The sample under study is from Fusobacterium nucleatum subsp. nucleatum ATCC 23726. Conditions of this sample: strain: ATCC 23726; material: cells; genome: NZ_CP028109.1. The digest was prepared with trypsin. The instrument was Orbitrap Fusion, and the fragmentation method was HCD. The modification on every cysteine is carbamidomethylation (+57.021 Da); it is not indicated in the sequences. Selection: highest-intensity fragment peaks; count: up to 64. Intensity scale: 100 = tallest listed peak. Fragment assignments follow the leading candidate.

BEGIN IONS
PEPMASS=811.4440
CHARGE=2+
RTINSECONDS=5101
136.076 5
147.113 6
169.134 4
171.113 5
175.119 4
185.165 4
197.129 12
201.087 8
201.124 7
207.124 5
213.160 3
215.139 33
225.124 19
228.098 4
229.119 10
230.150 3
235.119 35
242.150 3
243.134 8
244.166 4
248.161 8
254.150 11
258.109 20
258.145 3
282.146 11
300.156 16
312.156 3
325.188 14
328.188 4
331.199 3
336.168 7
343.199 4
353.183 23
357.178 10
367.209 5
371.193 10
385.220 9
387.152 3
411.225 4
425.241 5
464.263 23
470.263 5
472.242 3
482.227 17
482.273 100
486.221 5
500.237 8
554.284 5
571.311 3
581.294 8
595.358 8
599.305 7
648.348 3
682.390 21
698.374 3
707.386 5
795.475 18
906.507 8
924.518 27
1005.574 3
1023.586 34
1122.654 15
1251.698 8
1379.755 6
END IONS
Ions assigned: 147.11 y1 +K, 248.16 y2 +T, 385.22 y3 +H, 482.27 y4 +P, 595.36 y5 +L, 682.39 y6 +S, 795.48 y7 +I, 924.52 y8 +E, 1023.59 y9 +V, 1122.65 y10 +V, 1251.70 y11 +E, 1379.76 y13 +GA, 243.13 b2 +EL, 300.16 b3 +G, 371.19 b4 +A, 500.24 b5 +E, 599.31 b6 +V, 698.37 b7 +V, 230.15 y2-18, 367.21 y3-18, 464.26 y4-18, 906.51 y8-18, 1005.57 y9-18, 225.12 b2-18, 282.15 b3-18, 353.18 b4-18, 482.23 b5-18, 581.29 b6-18, 215.14 a2, 343.20 a4, 472.24 a5, 571.31 a6, 171.11 internal-LG, 201.09 internal-AE, 201.12 internal-IS, 207.12 internal-PH-28, 229.12 internal-EV, 235.12 internal-PH, 242.15 internal-LGA, 258.11 internal-GAE, 328.19 internal-EVV, 336.17 internal-PHT, 357.18 internal-GAEV
Leading candidate: ELGAEVVEISLPHTK
Conf.: 99%
Molecular formula: C72H120N18O24
Theoretical neutral mass: 1620.8723 Da
Error: +0.7 ppm
Cleavages seen: 13 of 14
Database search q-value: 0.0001
Taxon: Fusobacterium nucleatum
Measured neutral mass: 1620.873 Da
Order taken from the database: E1-L2